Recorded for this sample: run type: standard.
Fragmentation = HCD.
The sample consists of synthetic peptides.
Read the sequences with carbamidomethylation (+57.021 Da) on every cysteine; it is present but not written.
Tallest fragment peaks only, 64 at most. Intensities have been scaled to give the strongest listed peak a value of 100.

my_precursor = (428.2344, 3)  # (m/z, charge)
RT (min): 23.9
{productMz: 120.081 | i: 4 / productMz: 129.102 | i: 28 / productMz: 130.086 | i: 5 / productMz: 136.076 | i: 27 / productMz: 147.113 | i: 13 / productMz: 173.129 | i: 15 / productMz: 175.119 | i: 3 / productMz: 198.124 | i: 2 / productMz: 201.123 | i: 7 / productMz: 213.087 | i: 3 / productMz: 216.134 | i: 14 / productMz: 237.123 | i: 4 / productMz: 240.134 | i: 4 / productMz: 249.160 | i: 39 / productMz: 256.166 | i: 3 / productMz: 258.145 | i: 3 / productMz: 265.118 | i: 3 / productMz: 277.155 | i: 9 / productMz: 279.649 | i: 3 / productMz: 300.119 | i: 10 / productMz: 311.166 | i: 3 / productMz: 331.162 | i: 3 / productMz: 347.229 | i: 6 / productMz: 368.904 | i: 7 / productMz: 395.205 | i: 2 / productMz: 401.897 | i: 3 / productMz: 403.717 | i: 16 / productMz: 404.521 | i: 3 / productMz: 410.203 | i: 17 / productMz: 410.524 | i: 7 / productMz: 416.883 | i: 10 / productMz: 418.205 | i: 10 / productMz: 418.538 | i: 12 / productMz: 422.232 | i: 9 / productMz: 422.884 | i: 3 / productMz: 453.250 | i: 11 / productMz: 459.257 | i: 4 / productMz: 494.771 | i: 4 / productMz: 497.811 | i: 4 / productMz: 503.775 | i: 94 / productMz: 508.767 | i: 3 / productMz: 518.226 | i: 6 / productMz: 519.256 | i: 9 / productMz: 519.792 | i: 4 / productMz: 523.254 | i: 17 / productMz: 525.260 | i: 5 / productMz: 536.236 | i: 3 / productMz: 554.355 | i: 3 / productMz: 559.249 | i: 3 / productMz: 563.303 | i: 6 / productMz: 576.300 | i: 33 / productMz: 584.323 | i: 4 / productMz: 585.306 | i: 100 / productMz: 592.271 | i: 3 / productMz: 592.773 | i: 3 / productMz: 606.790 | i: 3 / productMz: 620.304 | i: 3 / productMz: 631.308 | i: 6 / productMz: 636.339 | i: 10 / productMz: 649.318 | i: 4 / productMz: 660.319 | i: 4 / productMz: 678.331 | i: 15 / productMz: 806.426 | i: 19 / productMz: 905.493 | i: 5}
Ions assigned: {"y1+": 147.113, "y3+": 347.229, "y5+": 563.303, "y6+": 678.331, "y7+": 806.426, "y7++": 403.717, "y8+": 905.493, "y8++": 453.250, "y9++": 503.775, "y10++": 585.306, "b2+": 277.155, "y1-H2O+": 129.102, "y1-NH3+": 130.086, "y6-H2O+": 660.319, "y9-H2O++": 494.771, "y10-H2O++": 576.300, "b4-H2O+": 459.257, "a2+": 249.160, "p-H2O+++": 422.232, "internal TV-CO": 173.129, "internal TV": 201.123, "internal YT-CO": 237.123, "internal YT": 265.118, "internal KDS": 331.162, "imm. Y": 136.076}
Suggested sequence: IYTVKDSESLK (0.99)
Modified residues: none
Calculated mass: 1281.6816 Da
Explained intensity: 69%
Bond coverage: 8 of 10
Precursor neutral mass: 1281.681 Da